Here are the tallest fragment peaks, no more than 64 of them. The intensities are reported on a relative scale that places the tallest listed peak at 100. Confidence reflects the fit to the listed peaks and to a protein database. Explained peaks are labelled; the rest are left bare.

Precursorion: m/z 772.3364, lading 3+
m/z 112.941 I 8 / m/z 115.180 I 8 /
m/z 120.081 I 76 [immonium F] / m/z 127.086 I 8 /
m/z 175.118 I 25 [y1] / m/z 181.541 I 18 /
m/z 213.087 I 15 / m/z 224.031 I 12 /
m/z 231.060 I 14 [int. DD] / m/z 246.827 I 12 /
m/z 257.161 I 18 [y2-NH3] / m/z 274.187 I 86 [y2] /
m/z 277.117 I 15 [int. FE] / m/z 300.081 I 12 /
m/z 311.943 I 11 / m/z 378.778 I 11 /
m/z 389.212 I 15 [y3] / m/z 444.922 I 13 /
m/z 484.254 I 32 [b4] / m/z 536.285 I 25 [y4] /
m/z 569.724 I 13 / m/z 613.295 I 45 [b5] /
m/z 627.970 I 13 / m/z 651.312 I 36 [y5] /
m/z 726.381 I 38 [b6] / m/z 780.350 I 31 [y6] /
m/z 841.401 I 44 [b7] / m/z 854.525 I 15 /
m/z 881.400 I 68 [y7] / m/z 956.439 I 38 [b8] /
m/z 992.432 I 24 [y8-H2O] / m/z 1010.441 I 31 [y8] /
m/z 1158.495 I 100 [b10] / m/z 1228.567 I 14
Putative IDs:
  RTPEELDDSDFETEDFDVR - 0.99
Modifications: none
Chemical formula: C97H143N25O41
Monoisotopic mass: 2313.9873 Da
Source protein: Catenin alpha-1 (Ctnna1, P26231)
Residues whose order the peaks leave open: R1-E4, S9-D10

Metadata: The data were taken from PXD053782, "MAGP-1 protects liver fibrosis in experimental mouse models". The sample was sourced from Mus musculus. Sample conditions: material: liver extracellular matrix scaffold; genotype: wild type (Mfap2+/+ littermate); treatment: carbon tetrachloride (CCl4) injection; time: 8 weeks of CCl4; extract: decellularized insoluble matrix, in-solution digest. The peptides come from proteins digested with trypsin. The spectra come from LTQ Orbitrap Elite, and fragmentation was by HCD.